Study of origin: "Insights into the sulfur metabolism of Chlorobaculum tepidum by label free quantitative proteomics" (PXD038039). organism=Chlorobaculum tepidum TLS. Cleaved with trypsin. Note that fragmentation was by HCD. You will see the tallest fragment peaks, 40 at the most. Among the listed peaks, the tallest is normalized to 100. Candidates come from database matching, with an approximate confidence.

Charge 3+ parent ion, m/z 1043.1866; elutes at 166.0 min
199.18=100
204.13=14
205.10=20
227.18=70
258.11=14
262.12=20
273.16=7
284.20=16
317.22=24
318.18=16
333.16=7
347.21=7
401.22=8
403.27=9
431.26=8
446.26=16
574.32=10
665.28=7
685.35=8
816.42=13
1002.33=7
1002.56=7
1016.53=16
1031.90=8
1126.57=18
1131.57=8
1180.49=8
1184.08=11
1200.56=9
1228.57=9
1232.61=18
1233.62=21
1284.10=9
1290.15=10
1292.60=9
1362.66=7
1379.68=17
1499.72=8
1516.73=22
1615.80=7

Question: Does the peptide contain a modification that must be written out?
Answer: Nope.

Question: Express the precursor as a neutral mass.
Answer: 3126.538 Da, the result of (m/z minus 1.00728) times 3.

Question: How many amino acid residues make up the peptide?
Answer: It has 29 residues.

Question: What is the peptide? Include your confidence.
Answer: LLIGFGAGSSYFNANVHFTDSLNQQELGK
Reliability: very high, 99%

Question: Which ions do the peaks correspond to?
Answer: 199.18 [a2], 204.13 [y2], 205.10 [internal-GF], 227.18 [b2], 258.11 [internal-QE], 262.12 [internal-FN], 284.20 [internal-LIG], 317.22 [y3], 318.18 [internal-IGF], 333.16 [internal-FNA], 431.26 [internal-LIGF], 446.26 [y4], 574.32 [y5], 685.35 [y6-NH3], 816.42 [y7], 1016.53 [y9], 1131.57 [y10], 1228.57 [y22 2+], 1232.61 [y11], 1233.62 [y11 isotope], 1284.10 [y24-NH3 2+], 1292.60 [y24 2+], 1362.66 [y12-NH3], 1379.68 [y12], 1499.72 [y13-NH3], 1516.73 [y13], 1615.80 [y14]